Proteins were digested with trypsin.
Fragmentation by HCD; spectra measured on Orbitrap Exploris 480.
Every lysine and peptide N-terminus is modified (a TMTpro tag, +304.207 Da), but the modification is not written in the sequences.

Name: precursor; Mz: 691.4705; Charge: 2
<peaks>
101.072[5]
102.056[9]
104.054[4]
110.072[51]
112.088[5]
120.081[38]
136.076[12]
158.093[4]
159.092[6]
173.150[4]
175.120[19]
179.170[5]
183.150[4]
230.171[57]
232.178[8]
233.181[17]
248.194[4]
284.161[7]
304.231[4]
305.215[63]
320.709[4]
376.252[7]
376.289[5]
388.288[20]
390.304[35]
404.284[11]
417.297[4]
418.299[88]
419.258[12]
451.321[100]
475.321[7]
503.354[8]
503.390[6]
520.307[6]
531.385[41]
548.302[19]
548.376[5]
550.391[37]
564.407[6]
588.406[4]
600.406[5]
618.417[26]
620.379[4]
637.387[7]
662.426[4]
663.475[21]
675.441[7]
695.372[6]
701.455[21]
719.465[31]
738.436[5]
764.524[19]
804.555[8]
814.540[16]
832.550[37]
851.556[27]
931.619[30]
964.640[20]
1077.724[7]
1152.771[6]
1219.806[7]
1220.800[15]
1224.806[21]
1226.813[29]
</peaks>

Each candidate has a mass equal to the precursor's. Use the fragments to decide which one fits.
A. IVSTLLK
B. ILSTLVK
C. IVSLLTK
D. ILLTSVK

B

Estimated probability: 85%
Close rivals: LLSTLVK, probability 15%
Assigned peaks, taking the likeliest candidate: 305.215 cleaved tag, 390.304 a1, 418.299 b1, 451.321 y1, 503.390 a2, 531.385 b2, 550.391 y2, 600.406 b3-H2O, 618.417 b3, 663.475 y3, 701.455 b4-H2O, 719.465 b4, 764.524 y4, 804.555 a5, 814.540 b5-H2O, 832.550 b5, 851.556 y5, 931.619 b6, 964.640 y6